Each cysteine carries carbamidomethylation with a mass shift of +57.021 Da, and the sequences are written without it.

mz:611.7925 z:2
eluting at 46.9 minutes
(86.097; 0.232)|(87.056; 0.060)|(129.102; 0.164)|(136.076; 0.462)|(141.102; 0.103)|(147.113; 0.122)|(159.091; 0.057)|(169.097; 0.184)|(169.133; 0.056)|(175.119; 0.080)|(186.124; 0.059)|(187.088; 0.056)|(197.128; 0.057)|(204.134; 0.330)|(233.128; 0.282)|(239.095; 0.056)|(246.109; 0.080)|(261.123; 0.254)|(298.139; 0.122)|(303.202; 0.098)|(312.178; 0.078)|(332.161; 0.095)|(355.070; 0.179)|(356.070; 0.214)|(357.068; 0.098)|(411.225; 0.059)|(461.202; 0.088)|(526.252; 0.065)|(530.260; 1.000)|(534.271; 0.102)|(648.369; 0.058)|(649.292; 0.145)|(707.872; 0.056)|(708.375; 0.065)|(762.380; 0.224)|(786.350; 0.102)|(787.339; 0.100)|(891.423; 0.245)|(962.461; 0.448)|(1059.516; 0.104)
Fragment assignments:
147.113: y_1 +K
204.134: y_2 +G
303.202: y_3 +V
534.271: y_5 +CA
649.292: y_6 +D
762.380: y_7 +L
891.423: y_8 +E
962.461: y_9 +A
1059.516: y_10 +P
530.260: y_10^2
261.123: b_2 +YP
332.161: b_3 +A
461.202: b_4 +E
129.102: y_1-18
186.124: y_2-18
233.128: a_2
141.102: int. PA-28
169.097: int. PA
298.139: int. PAE
411.225: int. PAEL
526.252: int. PAELD
86.097: L/I immonium
136.076: Y immonium
Sequence: YPAELDCAVGK (99%)
PTMs: only the fixed ones
Calculated mass: 1221.5700 Da
Matched intensity: 77%
Backbone bonds with an ion: 9 of 10
Protein match: Zinc finger and BTB domain-containing protein 38 (ZBTB38, Q8NAP3)
Location: 954-964
Observed mass: 1221.570 Da
Residues whose order the peaks leave open: C7-A8

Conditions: The sample under study is from Homo sapiens. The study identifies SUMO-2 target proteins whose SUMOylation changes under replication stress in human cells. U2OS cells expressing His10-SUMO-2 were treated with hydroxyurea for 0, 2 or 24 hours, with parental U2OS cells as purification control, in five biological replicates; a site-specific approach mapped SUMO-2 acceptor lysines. Sample conditions: strain: U2OS; treatment: hydroxyurea; time: 2 h; extract: His10-SUMO-2 conjugate purification (denaturing). The protease used was trypsin. Spectra were acquired by HCD fragmentation.